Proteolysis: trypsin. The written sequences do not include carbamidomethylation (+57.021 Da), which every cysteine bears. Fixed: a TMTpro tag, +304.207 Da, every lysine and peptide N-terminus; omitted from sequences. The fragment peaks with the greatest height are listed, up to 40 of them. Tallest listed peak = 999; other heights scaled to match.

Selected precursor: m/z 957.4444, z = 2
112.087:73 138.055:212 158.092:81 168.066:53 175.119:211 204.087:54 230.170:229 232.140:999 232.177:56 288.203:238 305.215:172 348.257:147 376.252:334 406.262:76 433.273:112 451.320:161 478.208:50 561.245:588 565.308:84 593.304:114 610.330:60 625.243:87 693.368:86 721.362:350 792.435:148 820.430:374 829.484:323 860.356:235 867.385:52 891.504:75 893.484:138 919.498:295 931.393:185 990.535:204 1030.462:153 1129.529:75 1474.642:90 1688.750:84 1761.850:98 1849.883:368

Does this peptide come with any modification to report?
Yes. Modification list: oxidation on M11.

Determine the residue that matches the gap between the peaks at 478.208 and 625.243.
The separation is 147.035, consistent with methionine (M) with oxidation at residue mass 147.035.

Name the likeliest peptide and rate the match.
AGCQVVAPSDM(ox)MDGR (highly likely); else AGCQVVAPSDMM(ox)DGR (less likely)

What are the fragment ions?
mz,ion
175.119,y1
232.140,y2
478.208,y4
625.243,y5
376.252,b1
433.273,b2
593.304,b3
721.362,b4
820.430,b5
919.498,b6
990.535,b7
158.092,y1-NH3
561.245,y5-CH4SO
860.356,y8-CH4SO
931.393,y9-CH4SO
1030.462,y10-CH4SO
1129.529,y11-CH4SO
1474.642,y14-CH4SO
348.257,a1
565.308,a3
693.368,a4
792.435,a5
891.504,a6
112.087,immonium R-NH3
305.215,tag ion

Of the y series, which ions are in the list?
y1, y2, y4 and y5.

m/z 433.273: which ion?
The ion at m/z 433.273 is b2, corresponding to the first 2 residues (AG), charge 1+.